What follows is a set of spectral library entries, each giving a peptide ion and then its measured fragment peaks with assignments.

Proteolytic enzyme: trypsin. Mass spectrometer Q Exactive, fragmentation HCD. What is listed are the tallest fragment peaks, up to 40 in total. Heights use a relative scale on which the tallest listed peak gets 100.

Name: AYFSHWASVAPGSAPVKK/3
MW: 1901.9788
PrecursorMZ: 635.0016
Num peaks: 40
131.118 21
136.076 66 imm(Y)
141.102 11
147.113 41 y(1)+
155.082 20 PG internal
158.092 23
159.113 11
169.134 26 PV-CO internal
175.119 15
186.087 15
187.144 12
197.129 23 PV internal
204.134 21
207.113 46 a(2)+
225.123 15
233.165 10
235.108 22 b(2)+
242.150 24
275.208 26 y(2)+
295.140 17
313.151 22 APGS internal
319.161 15
325.224 34 PVK internal
333.156 23
392.240 100 y(8)++
471.330 43 y(4)+
509.272 10 PGSAPV internal
606.268 11 b(5)+
626.842 14
629.399 11 y(6)+
637.367 18
686.420 44 y(7)+
783.473 83 y(8)+
792.345 21 b(6)+
854.510 10 y(9)+
863.385 12 b(7)+
932.406 28 b(8)-H2O+
950.416 20 b(8)+
1025.480 19
1031.475 16 b(9)-H2O+
P(correct): 99%

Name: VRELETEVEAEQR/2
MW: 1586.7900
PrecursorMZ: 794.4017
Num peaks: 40
112.087 6 imm(R-NH3)
115.087 6
120.081 42
129.103 13
141.102 8
147.113 7
158.092 11 y(1)-NH3+
165.102 20
169.097 6
175.119 46 y(1)+
239.150 40 b(2)-NH3+
256.177 15 b(2)+
259.107 6
269.124 9
276.134 10
286.152 23 y(2)-NH3+
303.178 100 y(2)+
368.193 17 b(3)-NH3+
385.221 8 b(3)+
486.231 6 y(4)-NH3+
503.258 33 y(4)+
533.290 6
627.347 13 b(5)+
632.300 7 y(5)+
731.369 12 y(6)+
736.357 9 y(12)-NH3++
772.390 10
777.384 6
785.398 14 parent-H2O++
857.437 16 b(7)+
956.507 8 b(8)+
961.460 19 y(8)+
986.521 6
1052.013 7
1085.548 15 b(9)+
1090.501 10 y(9)+
1203.590 8 y(10)+
1257.630 9 a(11)+
1285.629 22 b(11)+
1332.631 10 y(11)+
P(correct): 99%